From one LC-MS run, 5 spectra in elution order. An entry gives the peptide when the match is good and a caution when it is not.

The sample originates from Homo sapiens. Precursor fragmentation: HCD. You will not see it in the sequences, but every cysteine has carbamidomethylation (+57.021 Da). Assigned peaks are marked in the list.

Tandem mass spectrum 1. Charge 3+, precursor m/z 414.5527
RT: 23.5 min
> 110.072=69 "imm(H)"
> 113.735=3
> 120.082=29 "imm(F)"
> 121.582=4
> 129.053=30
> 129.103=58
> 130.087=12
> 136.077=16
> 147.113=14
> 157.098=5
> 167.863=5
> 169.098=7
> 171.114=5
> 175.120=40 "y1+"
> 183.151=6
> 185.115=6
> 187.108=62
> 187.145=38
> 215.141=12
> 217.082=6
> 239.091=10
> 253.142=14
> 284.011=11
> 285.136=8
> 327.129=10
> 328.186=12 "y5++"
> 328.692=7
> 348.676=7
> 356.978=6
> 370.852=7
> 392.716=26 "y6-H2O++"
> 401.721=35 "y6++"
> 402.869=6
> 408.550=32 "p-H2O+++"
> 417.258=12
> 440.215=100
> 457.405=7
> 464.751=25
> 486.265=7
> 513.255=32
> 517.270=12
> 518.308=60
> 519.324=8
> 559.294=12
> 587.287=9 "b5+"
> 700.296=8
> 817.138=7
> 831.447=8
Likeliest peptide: EGRPFHTLQ[Deamidated]R
Reliability: 0.85
Alternatives: anything else (confidence 0.15)
Elemental formula: C54H84N18O16

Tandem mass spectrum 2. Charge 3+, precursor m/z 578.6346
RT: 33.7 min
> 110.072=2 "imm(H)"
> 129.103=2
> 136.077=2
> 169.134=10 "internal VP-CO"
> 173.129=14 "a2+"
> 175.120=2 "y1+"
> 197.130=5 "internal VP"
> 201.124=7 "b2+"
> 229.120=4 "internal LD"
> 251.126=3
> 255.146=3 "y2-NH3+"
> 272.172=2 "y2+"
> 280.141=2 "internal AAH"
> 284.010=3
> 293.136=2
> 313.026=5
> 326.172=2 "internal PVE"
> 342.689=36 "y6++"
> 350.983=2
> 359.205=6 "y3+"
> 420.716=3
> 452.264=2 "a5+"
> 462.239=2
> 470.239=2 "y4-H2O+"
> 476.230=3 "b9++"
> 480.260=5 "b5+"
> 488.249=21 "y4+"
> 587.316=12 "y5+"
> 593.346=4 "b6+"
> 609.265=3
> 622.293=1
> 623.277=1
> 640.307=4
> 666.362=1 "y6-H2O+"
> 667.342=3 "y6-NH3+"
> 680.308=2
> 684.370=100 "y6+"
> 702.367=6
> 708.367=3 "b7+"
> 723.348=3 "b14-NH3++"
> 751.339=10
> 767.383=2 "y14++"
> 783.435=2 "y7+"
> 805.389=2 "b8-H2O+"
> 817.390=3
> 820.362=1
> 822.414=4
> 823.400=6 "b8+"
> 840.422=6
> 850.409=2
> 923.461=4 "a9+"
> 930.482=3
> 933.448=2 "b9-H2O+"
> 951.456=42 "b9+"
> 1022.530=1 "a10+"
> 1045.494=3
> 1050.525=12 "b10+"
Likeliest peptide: SIAAHLDN[Deamidated]QVPVESPR
Reliability: 0.70
Alternatives: SIAAHLDNQ[Deamidated]VPVESPR (confidence 0.30)
Positional isomers that this scan does not fully resolve.
Source protein: Small ribosomal subunit protein mS29 (DAP3, P51398); Organism: Homo sapiens

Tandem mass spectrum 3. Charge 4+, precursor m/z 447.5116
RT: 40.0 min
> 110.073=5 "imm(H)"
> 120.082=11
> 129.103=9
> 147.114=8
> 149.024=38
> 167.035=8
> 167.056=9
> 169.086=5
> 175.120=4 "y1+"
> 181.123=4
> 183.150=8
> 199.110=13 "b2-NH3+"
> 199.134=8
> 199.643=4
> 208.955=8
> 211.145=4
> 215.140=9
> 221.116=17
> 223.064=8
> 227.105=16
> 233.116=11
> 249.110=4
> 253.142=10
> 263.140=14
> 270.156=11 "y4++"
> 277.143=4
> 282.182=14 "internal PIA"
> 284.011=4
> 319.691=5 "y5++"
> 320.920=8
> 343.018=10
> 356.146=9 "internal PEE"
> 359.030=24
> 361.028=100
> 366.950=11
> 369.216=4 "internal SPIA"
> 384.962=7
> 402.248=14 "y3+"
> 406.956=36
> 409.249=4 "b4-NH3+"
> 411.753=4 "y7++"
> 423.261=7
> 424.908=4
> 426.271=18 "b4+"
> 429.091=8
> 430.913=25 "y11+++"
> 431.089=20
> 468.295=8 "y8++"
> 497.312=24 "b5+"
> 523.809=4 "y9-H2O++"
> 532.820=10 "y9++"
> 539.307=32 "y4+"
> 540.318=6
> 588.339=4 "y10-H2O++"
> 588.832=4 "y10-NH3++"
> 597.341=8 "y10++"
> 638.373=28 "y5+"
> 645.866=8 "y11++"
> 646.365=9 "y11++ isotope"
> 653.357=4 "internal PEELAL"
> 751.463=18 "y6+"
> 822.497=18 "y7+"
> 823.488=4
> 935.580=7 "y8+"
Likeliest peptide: KSPIAPEELALVHNLR
Reliability: 0.99
Elemental formula: C80H135N23O23; Source protein: Small ribosomal subunit protein mS29 (DAP3, P51398); Organism: Homo sapiens

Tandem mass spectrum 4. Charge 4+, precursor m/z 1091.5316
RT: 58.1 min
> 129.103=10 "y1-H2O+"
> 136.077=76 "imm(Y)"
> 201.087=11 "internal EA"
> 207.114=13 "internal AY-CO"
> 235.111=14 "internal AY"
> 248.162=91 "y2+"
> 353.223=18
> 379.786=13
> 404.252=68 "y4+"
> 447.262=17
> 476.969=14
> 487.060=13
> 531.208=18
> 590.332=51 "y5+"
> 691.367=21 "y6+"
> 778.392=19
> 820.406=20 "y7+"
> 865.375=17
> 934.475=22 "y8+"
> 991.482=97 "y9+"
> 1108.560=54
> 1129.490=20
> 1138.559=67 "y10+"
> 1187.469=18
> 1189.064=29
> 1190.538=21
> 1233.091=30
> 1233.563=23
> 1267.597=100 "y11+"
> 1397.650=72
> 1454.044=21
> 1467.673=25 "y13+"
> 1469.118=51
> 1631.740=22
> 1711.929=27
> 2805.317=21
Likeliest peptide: [Acetyl]-LGLDLWQVKSGTIFDNFLITNDEAYAEEFGNETWGVTK
Reliability: 0.85
Alternatives: LGLDLWQVK[Acetyl]SGTIFDNFLITNDEAYAEEFGNETWGVTK (confidence 0.05)
Positional isomers that this scan does not fully resolve.
Elemental formula: C200H292N46O64; Source protein: Calreticulin (CALR, P27797); Organism: Homo sapiens

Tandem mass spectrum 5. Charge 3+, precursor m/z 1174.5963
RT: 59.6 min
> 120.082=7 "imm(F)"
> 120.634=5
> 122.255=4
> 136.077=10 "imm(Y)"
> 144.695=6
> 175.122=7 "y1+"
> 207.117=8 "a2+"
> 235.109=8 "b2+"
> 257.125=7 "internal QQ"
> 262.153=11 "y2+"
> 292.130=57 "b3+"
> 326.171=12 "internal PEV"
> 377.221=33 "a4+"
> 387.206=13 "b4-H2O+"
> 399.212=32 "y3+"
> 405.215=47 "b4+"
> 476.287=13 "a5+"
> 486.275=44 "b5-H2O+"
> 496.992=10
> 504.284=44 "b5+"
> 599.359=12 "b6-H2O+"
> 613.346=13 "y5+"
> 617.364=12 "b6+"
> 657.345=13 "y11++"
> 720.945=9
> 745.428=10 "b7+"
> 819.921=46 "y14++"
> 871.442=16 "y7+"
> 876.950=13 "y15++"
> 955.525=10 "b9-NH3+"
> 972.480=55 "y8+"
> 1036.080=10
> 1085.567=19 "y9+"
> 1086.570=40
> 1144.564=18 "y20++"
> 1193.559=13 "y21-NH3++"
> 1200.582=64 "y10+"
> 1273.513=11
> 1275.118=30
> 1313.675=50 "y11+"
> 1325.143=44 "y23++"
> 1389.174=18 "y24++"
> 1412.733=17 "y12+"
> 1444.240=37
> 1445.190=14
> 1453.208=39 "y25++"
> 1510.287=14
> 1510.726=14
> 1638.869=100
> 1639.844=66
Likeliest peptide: SFGLVIQQVFDN[Deamidated]GSIYNPEVLDITEETLHSR
Reliability: 0.80
Alternatives: anything else (confidence 0.20)